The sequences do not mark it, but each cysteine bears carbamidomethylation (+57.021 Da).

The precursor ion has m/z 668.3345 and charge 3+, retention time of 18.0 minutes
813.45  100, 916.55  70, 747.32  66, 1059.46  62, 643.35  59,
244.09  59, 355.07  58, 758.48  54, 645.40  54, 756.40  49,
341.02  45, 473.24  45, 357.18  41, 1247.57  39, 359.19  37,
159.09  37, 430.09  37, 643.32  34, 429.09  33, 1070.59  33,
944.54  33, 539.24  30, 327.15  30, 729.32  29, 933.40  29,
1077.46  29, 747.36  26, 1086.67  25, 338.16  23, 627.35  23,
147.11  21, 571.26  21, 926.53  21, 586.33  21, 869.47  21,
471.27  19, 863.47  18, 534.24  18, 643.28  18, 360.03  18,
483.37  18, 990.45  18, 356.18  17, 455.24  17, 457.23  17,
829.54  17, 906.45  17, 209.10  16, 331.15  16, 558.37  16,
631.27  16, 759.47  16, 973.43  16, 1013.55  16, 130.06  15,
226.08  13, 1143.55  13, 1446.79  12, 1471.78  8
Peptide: HAFPYMWGSIGIGINPDK [confident, 99%]
PTMs: none | Calculated monoisotopic mass: 2001.9771 Da | Matched intensity: 40% | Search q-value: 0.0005 | Neutral mass: 2001.982 Da | Residues whose order the peaks leave open: H1-M6, P16-D17
Peak labels: 147.11 is y1; 359.19 is y3; 473.24 is y4; 586.33 is y5; 643.35 is y6; 813.45 is y8; 926.53 is y9; 1013.55 is y10; 1070.59 is y11; 747.32 is b6; 933.40 is b7; 990.45 is b8; 1077.46 is b9; 539.24 is b9^2+; 1247.57 is b11; 338.16 is b3-18; 729.32 is b6-18; 1059.46 is b9-18; 159.09 is Imm-W

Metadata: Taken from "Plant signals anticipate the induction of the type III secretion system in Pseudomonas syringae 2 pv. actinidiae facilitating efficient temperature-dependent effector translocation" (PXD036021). Sampled organism(s): Pseudomonas syringae. Conditions of this sample: material: culture supernatant (secretome); medium: hrp-inducing minimal medium (HIM). The digest was prepared with trypsin. The peptides were measured on TripleTOF 5600.